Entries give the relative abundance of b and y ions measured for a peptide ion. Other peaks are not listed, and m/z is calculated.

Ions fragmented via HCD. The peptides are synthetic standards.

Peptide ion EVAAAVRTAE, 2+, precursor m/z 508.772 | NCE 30
148.060  9% (y1)
219.098  3% (y2)
229.118  26% (b2)
300.155  11% (b3)
323.680  3% (y6^2)
359.198  3% (y7^2)
371.193  3% (b4)
394.717  2% (y8^2)
442.230  1% (b5)
476.246  21% (y4)
575.315  45% (y5)
646.352  77% (y6)
697.399  1% (b7)
717.389  51% (y7)
788.426  100% (y8)
798.447  1% (b8)
869.484  2% (b9)

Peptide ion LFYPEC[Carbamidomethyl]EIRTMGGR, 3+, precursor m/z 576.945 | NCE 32
175.119  3% (y1)
261.129  1% (y5^2)
261.160  18% (b2)
395.721  4% (y7^2)
521.250  2% (y5)
540.258  10% (y9^2)
604.779  12% (y10^2)
653.306  100% (y11^2)
734.837  68% (y12^2)
790.435  1% (y7)
808.371  15% (y13^2)

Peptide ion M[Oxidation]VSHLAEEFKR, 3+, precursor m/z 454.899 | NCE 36
175.119  63% (y1)
225.645  20% (y3^2)
236.105  2% (b4^2)
247.111  5% (b2)
290.166  1% (y4^2)
303.214  28% (y2)
354.687  4% (y5^2)
390.206  8% (y6^2)
446.748  7% (y7^2)
450.282  49% (y3)
471.202  12% (b4)
515.277  16% (y8^2)
558.793  12% (y9^2)
579.325  51% (y4)
584.286  2% (b5)
608.328  2% (y10^2)
655.323  2% (b6)
708.367  64% (y5)
779.405  100% (y6)
892.489  59% (y7)
1029.548  3% (y8)

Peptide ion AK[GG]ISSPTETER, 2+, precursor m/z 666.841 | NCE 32
175.119  6% (y1)
304.162  1% (y2)
314.182  23% (b2)
405.209  6% (y3)
427.266  20% (b3)
514.298  2% (b4)
534.252  2% (y4)
601.330  3% (b5)
631.323  4% (y10^2)
635.299  2% (y5)
732.352  34% (y6)
819.384  24% (y7)
906.416  100% (y8)
1019.500  97% (y9)

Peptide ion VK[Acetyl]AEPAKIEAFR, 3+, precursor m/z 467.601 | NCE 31
171.113  2% (b3^2)
175.119  10% (y1)
270.181  30% (b2)
318.179  2% (y5^2)
322.187  3% (y2)
341.218  13% (b3)
382.227  12% (y6^2)
393.224  18% (y3)
417.745  6% (y7^2)
466.272  100% (y8^2)
470.261  14% (b4)
522.267  52% (y4)
530.793  6% (y9^2)
566.311  36% (y10^2)
567.314  1% (b5)
635.351  57% (y5)
638.351  7% (b6)
651.364  53% (y11^2)
763.446  21% (y6)
834.483  13% (y7)
931.536  39% (y8)
1060.579  5% (y9)
1131.616  3% (y10)

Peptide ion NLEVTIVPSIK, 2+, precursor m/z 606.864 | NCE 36
147.113  6% (y1)
228.134  41% (b2)
260.197  7% (y2)
347.229  6% (y3)
357.177  28% (b3)
444.282  100% (y4)
456.245  1% (b4)
543.350  19% (y5)
656.434  7% (y6)
757.482  21% (y7)
856.550  14% (y8)
985.593  10% (y9)

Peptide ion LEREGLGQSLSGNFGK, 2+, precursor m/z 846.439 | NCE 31
147.113  42% (y1)
204.134  100% (y2)
243.134  12% (b2)
351.203  98% (y3)
399.235  23% (b3)
465.246  25% (y4)
485.751  10% (b9^2)
522.267  51% (y5)
528.278  22% (b4)
585.299  9% (b5)
585.809  3% (b11^2)
609.299  83% (y6)
614.320  4% (b12^2)
671.341  16% (b13^2)
698.383  39% (b6)
722.383  25% (y7)
725.376  50% (y14^2)
744.876  21% (b14^2)
755.405  23% (b7)
773.386  4% (b15^2)
789.897  10% (y15^2)
809.415  35% (y8)
883.463  64% (b8)
970.495  48% (b9)
994.495  30% (y10)
1083.579  71% (b10)
1107.579  5% (y11)
1164.601  20% (y12)
1170.611  42% (b11)
1227.633  40% (b12)
1293.643  9% (y13)
1341.676  68% (b13)
1488.744  19% (b14)
1545.766  18% (b15)

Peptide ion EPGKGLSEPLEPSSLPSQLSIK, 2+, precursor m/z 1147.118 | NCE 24
147.113  2% (y1)
347.229  15% (y3)
412.219  6% (b4)
460.313  8% (y4)
469.241  3% (b5)
582.325  16% (b6)
588.372  3% (y5)
669.357  12% (b7)
772.456  59% (y7)
798.399  48% (b8)
885.540  6% (y8)
972.572  5% (y9)
974.007  2% (b19^2)
1005.560  5% (y19^2)
1008.536  15% (b10)
1017.523  4% (b20^2)
1034.070  53% (y20^2)
1059.604  3% (y10)
1074.065  15% (b21^2)
1082.597  56% (y21^2)
1137.579  59% (b11)
1156.657  100% (y11)
1234.631  2% (b12)
1285.700  13% (y12)
1321.663  2% (b13)
1408.695  3% (b14)
1495.837  75% (y14)
1521.780  16% (b15)
1624.879  8% (y15)
1711.911  13% (y16)
1824.995  3% (y17)
1882.017  9% (y18)

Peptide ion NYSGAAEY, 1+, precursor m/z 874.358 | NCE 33
182.081  13% (y1)
278.114  100% (b2)
311.124  11% (y2)
365.146  23% (b3)
382.161  13% (y3)
422.167  15% (b4)
493.204  39% (b5)
564.241  27% (b6)
693.284  7% (b7)